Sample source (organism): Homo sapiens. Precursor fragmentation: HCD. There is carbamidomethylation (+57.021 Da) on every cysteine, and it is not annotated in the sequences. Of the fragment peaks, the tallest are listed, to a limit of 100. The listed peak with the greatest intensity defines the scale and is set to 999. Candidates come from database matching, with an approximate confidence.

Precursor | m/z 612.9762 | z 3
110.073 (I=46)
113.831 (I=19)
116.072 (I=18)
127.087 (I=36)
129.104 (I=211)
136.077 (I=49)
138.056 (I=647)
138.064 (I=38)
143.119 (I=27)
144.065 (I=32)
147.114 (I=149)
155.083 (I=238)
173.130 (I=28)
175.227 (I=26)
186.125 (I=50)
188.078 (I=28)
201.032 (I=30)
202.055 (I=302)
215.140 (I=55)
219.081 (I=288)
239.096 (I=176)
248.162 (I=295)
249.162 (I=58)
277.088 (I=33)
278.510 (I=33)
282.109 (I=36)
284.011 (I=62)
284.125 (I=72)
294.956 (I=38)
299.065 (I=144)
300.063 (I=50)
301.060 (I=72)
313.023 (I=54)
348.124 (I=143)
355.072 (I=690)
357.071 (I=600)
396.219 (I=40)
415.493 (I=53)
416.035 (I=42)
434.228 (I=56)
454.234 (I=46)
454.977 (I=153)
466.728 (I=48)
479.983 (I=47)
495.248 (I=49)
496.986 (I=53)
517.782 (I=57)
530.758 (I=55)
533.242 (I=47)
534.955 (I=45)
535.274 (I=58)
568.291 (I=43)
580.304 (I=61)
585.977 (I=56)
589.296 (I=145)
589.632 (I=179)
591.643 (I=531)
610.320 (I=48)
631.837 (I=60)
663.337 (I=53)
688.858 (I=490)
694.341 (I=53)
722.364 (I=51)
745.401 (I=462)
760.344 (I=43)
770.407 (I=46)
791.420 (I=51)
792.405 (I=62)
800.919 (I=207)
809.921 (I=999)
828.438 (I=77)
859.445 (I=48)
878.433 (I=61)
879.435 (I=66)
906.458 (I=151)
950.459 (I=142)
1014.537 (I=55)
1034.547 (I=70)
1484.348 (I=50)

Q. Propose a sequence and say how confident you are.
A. AM[Oxidation]EINVEKDKQTGETK (confident, 99%)

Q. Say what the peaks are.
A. 147.114 -> y1; 248.162 -> y2; 434.228 -> y4; 535.274 -> y5; 663.337 -> y6; 396.219 -> y7^2+; 906.458 -> y8; 1034.547 -> y9; 517.782 -> y9^2+; 631.837 -> y11^2+; 688.858 -> y12^2+; 745.401 -> y13^2+; 809.921 -> y14^2+; 589.296 -> y15^3+; 219.081 -> b2; 348.124 -> b3; 129.104 -> y1-18; 116.072 -> y2-17^2+; 800.919 -> y14-18^2+; 155.083 -> b2-64; 284.125 -> b3-64; 610.320 -> b6-64; 591.643 -> precursor-64^3+; 589.632 -> y15^3+ M+1